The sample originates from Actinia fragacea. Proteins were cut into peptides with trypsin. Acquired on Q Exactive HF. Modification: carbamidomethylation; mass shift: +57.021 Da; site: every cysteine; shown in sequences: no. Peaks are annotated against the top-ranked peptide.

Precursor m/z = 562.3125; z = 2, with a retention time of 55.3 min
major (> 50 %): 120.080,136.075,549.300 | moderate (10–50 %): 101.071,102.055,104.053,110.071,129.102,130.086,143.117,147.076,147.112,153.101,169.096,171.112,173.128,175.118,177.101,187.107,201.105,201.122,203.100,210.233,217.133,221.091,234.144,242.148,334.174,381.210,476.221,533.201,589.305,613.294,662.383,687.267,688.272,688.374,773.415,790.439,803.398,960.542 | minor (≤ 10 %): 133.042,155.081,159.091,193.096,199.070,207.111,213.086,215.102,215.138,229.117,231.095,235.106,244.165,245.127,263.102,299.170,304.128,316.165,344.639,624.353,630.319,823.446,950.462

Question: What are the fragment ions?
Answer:
136.075: immonium Y
549.300: y5
120.080: immonium F
662.383: y6
221.091: b2
129.102: y1-H2O
242.148: LQ internal
147.112: y1
773.415: y7-NH3
101.071: immonium Q
960.542: y9
381.210: y3
234.144: y2
169.096: PA internal
790.439: y7
171.112: GL internal
143.117: GL-CO internal
334.174: b3
130.086: y1-NH3
316.165: b3-H2O
299.170: GLQ internal
235.106: FS internal
193.096: a2
207.111: FS-CO internal

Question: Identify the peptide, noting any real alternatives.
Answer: YGLQLPAFSK
Reliability: 0.99